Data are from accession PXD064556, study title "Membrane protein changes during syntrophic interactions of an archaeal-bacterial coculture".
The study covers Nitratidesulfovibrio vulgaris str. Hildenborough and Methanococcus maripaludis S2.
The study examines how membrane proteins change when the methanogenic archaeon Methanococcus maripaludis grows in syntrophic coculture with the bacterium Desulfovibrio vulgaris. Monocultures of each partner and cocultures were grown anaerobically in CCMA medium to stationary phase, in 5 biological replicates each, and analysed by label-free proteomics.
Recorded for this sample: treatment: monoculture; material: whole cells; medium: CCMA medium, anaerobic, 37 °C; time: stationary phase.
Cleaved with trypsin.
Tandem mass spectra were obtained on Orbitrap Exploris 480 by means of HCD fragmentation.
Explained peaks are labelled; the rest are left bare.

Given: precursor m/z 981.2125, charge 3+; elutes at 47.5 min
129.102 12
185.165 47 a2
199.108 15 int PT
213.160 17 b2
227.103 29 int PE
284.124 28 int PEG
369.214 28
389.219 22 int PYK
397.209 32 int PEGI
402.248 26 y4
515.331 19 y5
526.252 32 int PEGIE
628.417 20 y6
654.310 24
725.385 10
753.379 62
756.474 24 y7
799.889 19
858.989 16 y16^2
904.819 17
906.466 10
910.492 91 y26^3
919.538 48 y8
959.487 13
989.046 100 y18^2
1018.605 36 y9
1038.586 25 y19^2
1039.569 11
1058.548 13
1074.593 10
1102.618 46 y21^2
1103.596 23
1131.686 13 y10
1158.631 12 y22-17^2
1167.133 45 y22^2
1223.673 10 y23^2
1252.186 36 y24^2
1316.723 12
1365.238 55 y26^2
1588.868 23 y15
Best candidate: LVPEGIEGAVPYKGPTSDIVYQLIGGLR (confidence 99%)
Modified residues: none | Elemental formula: C135H217N33O40 | Calculated monoisotopic mass: 2940.5961 Da | Mass error: +6.7 ppm | Explained intensity: 77% | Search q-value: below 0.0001 | Protein match: Inosine-5'-monophosphate dehydrogenase (guaB, Q6M0Y5) | Protein positions: 422-449 | Precursor neutral mass: 2940.616 Da